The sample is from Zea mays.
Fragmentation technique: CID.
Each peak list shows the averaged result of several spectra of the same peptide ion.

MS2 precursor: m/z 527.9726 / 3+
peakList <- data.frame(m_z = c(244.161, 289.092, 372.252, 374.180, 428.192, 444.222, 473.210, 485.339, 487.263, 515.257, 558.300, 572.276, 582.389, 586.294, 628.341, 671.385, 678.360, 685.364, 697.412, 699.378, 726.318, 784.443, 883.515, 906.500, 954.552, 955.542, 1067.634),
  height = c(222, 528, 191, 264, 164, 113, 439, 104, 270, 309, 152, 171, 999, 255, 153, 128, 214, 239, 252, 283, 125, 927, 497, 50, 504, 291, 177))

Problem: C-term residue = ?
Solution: Lysine, written K.

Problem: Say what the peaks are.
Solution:
244.16,y2 +PK
372.25,y3 +K
485.34,y4 +L
582.39,y5 +P
697.41,y6 +D
784.44,y7 +S
883.52,y8 +V
954.55,y9 +A
1067.63,y10 +L
678.36,y13++ +C[Carbamidomethyl]GA
444.22,b4
515.26,b5 +A
628.34,b6 +L
699.38,b7 +A
487.26,a5
671.39,a7
289.09,internal C[Carbamidomethyl]GA
955.54,y9 isotope

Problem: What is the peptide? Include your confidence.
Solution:
- IIC[Carbamidomethyl]GALAVSDPLKPK [99%]

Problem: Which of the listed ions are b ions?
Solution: b4, b5, b6 and b7.

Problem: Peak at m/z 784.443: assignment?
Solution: m/z 784.443, ion y7, the last 7 residues (SDPLKPK), charge 1+.